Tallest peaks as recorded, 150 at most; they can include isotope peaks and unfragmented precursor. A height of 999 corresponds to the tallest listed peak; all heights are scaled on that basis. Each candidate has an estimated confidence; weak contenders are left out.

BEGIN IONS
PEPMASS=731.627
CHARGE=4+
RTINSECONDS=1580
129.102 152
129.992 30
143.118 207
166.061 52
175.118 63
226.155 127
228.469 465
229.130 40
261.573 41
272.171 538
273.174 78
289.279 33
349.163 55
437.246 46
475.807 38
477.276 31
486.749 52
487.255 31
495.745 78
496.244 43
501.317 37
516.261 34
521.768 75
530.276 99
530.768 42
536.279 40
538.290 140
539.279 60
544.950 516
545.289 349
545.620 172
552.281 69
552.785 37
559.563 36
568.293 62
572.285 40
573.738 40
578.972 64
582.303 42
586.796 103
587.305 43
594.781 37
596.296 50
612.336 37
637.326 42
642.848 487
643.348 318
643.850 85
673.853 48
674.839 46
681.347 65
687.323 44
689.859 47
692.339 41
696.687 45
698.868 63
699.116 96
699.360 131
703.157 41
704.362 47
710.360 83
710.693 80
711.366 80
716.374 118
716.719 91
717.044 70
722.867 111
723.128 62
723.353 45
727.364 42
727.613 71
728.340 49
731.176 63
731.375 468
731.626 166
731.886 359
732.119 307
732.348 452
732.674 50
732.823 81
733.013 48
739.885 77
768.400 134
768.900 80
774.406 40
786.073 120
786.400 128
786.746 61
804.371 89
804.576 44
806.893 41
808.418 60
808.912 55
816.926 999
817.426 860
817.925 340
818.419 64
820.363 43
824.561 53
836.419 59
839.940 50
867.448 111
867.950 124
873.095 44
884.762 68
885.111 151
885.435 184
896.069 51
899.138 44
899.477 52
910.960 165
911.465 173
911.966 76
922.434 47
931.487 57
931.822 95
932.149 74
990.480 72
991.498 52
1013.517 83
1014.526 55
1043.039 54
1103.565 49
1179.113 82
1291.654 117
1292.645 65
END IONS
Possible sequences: {"MPGGPKPGGGPGLSTPGGHPKPPHRGGGEPR": 0.99}
Theoretical neutral mass: 2922.4784 Da
Explained intensity: 56%
Bond coverage: 15 of 30
Annotation: 175.118 [y1], 226.155 [internal PK], 272.171 [y2], 273.174 [y2 isotope], 349.163 [internal PGGH], 486.749 [b12-H2O^2], 487.255 [b12-H2O^2 isotope], 495.745 [b12^2], 496.244 [b12^2 isotope], 521.768 [y10-NH3^2], 530.276 [y10^2], 544.950 [y16^3], 545.289 [internal PPHRG], 552.281 [b13^2], 552.785 [b13^2 isotope], 568.293 [b6], 572.285 [y6], 586.796 [b14-H2O^2], 637.326 [b15-H2O^2], 642.848 [y12^2], 643.348 [y12^2 isotope], 643.850 [y12^2 2nd isotope], 696.687 [y21^3], 698.868 [y30^4], 699.116 [y30^4 isotope], 704.362 [b8-H2O], 710.360 [y7-H2O], 723.353 [b17^2], 727.364 [p-NH3^4], 727.613 [p-NH3^4 isotope], 731.626 [p^4], 739.885 [y14^2], 768.400 [y15^2], 768.900 [y15^2 isotope], 786.073 [y25^3], 808.418 [y16-NH3^2], 808.912 [y16-NH3^2 isotope], 816.926 [y16^2], 817.426 [y16^2 isotope], 817.925 [y16^2 2nd isotope], 836.419 [b10], 867.448 [y17^2], 867.950 [y17^2 isotope], 884.762 [b29^3], 899.138 [y29^3], 899.477 [y29^3 isotope], 910.960 [y18^2], 911.465 [y18^2 isotope], 911.966 [y18^2 2nd isotope], 931.487 [y30^3], 931.822 [y30^3 isotope], 932.149 [y30^3 2nd isotope], 990.480 [b12], 1103.565 [b13], 1291.654 [b15]

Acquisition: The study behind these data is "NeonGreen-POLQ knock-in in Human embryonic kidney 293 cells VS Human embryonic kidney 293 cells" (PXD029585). The sample analysed here came from Homo sapiens. Sample conditions: strain: HEK-293T; material: nuclear extract; extract: mNeonGreen-Trap immunoprecipitation. Enzyme used for proteolysis: trypsin. Fragmentation: HCD; instrument: Orbitrap Exploris 480.